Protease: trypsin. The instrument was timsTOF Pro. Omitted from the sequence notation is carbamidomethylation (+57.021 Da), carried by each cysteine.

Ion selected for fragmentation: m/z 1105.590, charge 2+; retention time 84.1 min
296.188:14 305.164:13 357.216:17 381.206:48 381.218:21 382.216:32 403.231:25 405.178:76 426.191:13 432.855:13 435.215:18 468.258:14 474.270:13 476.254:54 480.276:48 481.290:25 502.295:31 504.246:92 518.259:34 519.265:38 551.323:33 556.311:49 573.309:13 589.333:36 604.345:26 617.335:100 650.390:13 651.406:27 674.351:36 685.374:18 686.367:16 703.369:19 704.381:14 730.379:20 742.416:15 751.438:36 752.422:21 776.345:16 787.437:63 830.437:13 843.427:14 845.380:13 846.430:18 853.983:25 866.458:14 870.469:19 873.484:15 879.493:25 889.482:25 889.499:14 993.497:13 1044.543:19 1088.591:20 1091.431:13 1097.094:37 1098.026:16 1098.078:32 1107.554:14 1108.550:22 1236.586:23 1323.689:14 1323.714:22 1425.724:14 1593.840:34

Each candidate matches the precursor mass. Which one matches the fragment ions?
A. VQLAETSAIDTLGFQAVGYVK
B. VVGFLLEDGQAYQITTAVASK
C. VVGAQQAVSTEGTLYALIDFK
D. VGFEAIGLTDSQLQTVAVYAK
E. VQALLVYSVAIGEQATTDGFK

Option D. Count the b and y ions that match: 0 for A, 2 for B, 0 for C, 14 for D and 1 for E.

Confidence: secure, 99%
Marked peaks: 617.335 b6+; 504.246 b5+; 405.178 int(GFEA); 787.437 b8+; 476.254 a5+; 480.276 y4+; 1097.094 precursor-NH3++; 589.333 a6+; 751.438 y7+; 674.351 b7+; 1593.840 y15+; 551.323 y5+; 604.345 y11++; 879.493 y8+; 889.482 y17++; 853.983 y16++; 381.218 y3+; 703.369 y13-H2O++; 870.469 b9-H2O+; 650.390 y6+
Another precursor seems to contribute: ATLQAAFCIENFESQVVER (2+), giving 403.231 y3+; 556.311 b6+; 846.430 y7+; 993.497 y8+; 1107.554 y9+; 1236.586 y10+